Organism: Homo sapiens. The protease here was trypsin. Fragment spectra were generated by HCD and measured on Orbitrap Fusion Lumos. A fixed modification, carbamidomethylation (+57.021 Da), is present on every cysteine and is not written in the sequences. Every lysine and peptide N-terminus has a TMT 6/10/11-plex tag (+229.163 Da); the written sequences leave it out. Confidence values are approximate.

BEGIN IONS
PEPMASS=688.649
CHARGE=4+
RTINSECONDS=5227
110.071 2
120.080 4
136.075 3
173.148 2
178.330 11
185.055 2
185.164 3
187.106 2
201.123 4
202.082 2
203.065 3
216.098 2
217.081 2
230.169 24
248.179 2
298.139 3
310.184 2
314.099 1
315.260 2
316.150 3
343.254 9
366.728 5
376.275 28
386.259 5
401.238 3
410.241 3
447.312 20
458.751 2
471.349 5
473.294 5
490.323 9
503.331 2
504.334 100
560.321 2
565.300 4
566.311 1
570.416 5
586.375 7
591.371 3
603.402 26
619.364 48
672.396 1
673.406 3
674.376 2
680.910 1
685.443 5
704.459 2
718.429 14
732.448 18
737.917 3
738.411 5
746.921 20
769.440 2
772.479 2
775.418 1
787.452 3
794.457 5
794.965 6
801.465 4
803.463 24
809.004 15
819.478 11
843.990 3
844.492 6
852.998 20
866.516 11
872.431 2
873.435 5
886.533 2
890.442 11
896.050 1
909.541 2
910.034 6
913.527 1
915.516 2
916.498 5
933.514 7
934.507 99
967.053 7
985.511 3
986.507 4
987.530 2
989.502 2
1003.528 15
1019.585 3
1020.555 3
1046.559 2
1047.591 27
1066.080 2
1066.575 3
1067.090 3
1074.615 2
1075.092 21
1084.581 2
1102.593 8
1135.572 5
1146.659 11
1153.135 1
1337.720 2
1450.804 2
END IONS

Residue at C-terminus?
K, that is, lysine.

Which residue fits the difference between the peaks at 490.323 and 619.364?
With a residue mass of 129.043, glutamate (E) matches the gap of 129.041.

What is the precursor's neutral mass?
The value is 2750.567 Da, the product of (m/z − 1.00728) and 4.

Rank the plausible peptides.
LFEISDIVIKDSNTDVGAK - 99%

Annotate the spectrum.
{"376.275": "y1 +K", "447.312": "y2 +A", "504.334": "y3 +G", "603.402": "y4 +V", "718.429": "y5 +D", "410.241": "y6^2 +T", "933.514": "y7 +N", "1020.555": "y8 +S", "1135.572": "y9 +D", "746.921": "y10^2 +K", "803.463": "y11^2 +I", "852.998": "y12^2 +V", "909.541": "y13^2 +I", "343.254": "b1 +L", "490.323": "b2 +F", "619.364": "b3 +E", "732.448": "b4 +I", "819.478": "b5 +S", "934.507": "b6 +D", "1047.591": "b7 +I", "1146.659": "b8 +V", "809.004": "b10^2 +IK", "866.516": "b11^2 +D", "910.034": "b12^2 +S", "967.053": "b13^2 +N", "1075.092": "b15^2 +TD", "1153.135": "b17^2 +VG", "586.375": "y4-NH3", "401.238": "y6-H2O^2", "915.516": "y7-H2O", "458.751": "y7-NH3^2", "1003.528": "y8-NH3", "737.917": "y10-H2O^2", "738.411": "y10-NH3^2", "794.457": "y11-H2O^2", "843.990": "y12-H2O^2", "844.492": "y12-NH3^2", "801.465": "b5-H2O", "916.498": "b6-H2O", "1066.080": "b15-H2O^2", "1066.575": "b15-NH3^2", "315.260": "a1", "591.371": "a3", "185.055": "int(SD-H2O)", "201.123": "int(IS)", "202.082": "int(SN)", "203.065": "int(SD)", "216.098": "int(NT)", "217.081": "int(TD)", "298.139": "int(ISD-H2O)", "316.150": "int(ISD)", "471.349": "int(IK)", "473.294": "int(KD)", "560.321": "int(KDS)", "570.416": "int(VIK)", "673.406": "int(IKDS)", "685.443": "int(VIKD)", "120.080": "Imm-F", "230.169": "whole tag", "794.965": "y11-H2O^2 13C"}